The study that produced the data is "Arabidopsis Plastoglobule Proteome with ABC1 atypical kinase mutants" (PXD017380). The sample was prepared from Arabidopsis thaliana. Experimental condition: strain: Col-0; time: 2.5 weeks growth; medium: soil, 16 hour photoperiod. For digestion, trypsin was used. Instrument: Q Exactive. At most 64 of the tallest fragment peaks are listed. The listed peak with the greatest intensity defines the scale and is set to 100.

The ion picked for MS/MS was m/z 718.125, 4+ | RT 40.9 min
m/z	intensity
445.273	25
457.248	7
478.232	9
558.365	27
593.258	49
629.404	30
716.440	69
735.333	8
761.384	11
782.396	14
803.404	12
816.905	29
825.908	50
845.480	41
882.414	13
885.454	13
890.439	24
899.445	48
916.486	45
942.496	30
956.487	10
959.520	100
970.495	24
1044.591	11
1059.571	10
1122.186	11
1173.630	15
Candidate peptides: {"SKDFDPLLKQFDESFINESAINAIK": "99%"}
Molecular formula: C130H201N31O42; Calculated monoisotopic mass: 2868.4545 Da; Order not shown by the fragments: S1-K2, D3-F4, P6-L7, Q10-E13, N22-K25
Assigned peaks:
- y4, 445.273
- b4, 478.232
- y5, 558.365
- b5, 593.258
- y6, 629.404
- y7, 716.440
- b13 2+, 782.396
- b7, 803.404
- b14-H2O 2+, 816.905
- b14 2+, 825.908
- y8, 845.480
- y23 3+, 885.454
- b15-H2O 2+, 890.439
- b15 2+, 899.445
- b8, 916.486
- y9-NH3, 942.496
- y9, 959.520
- b9, 1044.591